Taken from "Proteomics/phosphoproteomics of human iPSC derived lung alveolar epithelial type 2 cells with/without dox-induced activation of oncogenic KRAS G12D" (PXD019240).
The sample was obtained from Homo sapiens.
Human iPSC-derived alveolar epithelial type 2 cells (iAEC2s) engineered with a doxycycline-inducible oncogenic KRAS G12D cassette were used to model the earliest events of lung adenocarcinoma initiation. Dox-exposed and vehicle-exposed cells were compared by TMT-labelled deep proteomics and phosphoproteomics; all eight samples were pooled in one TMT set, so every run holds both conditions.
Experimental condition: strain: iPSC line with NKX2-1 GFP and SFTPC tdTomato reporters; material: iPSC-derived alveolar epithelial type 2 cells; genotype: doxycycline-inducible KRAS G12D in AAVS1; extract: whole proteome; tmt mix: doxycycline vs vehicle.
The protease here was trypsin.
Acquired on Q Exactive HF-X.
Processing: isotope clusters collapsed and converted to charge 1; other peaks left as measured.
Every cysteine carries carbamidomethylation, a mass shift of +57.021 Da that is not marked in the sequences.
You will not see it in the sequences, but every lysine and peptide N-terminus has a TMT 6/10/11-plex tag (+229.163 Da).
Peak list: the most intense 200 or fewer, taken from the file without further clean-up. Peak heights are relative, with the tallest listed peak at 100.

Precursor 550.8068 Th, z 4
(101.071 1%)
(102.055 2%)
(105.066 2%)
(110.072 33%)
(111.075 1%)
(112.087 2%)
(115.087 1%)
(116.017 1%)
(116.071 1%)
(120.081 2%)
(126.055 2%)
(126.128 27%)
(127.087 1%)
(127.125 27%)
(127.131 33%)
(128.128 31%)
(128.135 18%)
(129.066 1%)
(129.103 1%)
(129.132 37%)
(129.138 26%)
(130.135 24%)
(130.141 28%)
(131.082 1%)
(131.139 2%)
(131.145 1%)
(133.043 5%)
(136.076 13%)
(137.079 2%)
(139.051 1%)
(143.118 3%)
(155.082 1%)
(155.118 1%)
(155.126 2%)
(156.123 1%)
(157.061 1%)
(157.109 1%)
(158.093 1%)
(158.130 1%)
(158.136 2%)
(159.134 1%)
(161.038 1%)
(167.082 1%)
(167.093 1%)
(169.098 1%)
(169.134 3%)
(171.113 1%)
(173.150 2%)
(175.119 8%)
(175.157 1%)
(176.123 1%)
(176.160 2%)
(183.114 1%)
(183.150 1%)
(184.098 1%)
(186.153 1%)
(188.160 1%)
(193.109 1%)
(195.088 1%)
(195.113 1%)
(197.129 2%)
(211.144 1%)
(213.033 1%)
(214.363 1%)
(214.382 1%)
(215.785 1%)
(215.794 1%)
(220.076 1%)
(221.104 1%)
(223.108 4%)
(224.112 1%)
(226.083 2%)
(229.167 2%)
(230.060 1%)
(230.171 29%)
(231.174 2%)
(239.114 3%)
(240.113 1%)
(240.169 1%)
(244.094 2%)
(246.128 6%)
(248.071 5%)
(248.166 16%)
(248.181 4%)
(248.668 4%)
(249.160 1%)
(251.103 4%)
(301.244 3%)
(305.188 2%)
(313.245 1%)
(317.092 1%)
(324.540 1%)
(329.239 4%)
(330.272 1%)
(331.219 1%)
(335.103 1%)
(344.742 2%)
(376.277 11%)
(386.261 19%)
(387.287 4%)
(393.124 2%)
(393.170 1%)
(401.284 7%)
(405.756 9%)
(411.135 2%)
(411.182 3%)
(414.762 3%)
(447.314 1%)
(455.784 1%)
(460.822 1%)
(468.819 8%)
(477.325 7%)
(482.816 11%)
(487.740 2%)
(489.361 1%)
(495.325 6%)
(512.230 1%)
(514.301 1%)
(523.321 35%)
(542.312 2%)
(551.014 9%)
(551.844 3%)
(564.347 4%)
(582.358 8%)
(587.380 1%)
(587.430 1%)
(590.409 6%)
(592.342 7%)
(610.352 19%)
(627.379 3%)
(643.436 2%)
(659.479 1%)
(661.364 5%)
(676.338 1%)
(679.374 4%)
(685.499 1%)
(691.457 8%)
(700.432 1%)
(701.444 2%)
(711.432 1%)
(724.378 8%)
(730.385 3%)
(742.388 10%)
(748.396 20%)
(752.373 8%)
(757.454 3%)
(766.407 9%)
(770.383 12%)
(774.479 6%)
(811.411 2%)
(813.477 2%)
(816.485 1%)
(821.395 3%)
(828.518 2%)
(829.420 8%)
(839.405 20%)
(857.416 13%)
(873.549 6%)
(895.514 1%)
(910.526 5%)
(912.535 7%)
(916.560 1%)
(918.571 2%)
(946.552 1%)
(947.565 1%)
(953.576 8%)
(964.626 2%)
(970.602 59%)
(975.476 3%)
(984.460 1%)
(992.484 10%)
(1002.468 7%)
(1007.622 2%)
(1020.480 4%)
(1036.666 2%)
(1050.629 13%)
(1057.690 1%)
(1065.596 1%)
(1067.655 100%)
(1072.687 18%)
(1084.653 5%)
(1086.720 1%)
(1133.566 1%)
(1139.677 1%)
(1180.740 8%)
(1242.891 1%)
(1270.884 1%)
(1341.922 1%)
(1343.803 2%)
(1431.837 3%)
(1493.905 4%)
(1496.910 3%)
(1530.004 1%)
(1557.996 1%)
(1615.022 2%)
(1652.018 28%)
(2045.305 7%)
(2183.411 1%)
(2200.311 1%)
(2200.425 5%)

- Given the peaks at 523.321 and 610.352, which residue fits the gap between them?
  They sit 87.031 apart, and that matches serine (S) (residue mass 87.032).

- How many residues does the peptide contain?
  A total of 16 residues.

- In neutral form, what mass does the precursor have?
  The neutral mass is 2199.198 Da, from (m/z − 1.00728) × 4.

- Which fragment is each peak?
  110.072	imm(H)
111.075	imm(H) M+1
112.087	imm(R-NH3)
126.128	tag reporter
127.125	tag reporter
127.131	tag reporter
128.128	tag reporter
128.135	tag reporter
129.132	tag reporter
129.138	tag reporter
130.135	tag reporter
130.141	tag reporter
131.139	tag reporter
131.145	tag reporter
133.043	imm(C(cam))
136.076	imm(Y)
137.079	imm(Y) M+1
157.109	y1-H2O
158.093	y1-NH3
167.093	internal GH-CO
169.134	internal PV-CO
175.119	y1
176.123	y1 M+1
183.150	internal LP-CO
195.088	internal GH
195.113	internal PP
197.129	internal PV
211.144	internal LP
220.076	internal SC-CO
223.108	internal SY-CO
224.112	internal SY-CO M+1
230.060	internal SC-H2O
230.171	whole tag
231.174	whole tag M+1
248.071	internal SC
251.103	internal SY
301.244	a1
317.092	internal SCS-H2O
329.239	b1
335.103	internal SCS
386.261	b2
393.124	internal CSY-H2O
411.135	internal CSY
495.325	a3
523.321	b3
582.358	y9-NH3^2
592.342	b4-H2O
610.352	b4
700.432	y4-NH3
742.388	b12^2
752.373	b5-H2O
757.454	y5-NH3
770.383	b5
774.479	y5
829.420	a6
839.405	b6-H2O
857.416	b6
873.549	y6
953.576	y7-NH3
970.602	y7
992.484	a7
1002.468	b7-H2O
1020.480	b7
1050.629	y8-NH3
1067.655	y8
1133.566	b8
1180.740	y9
1343.803	y10

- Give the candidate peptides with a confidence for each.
  * VGHSCSYLPPVGNAKR	near certain

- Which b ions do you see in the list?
  b1, b2, b3, b4, b5, b6, b7, b8 and b12.

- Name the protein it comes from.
  Rab9 effector protein with kelch motifs (RABEPK, Q7Z6M1), residues 32 to 47.

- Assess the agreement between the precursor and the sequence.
  Referenced to the computed m/z of 550.8070, the error is -0.3 ppm.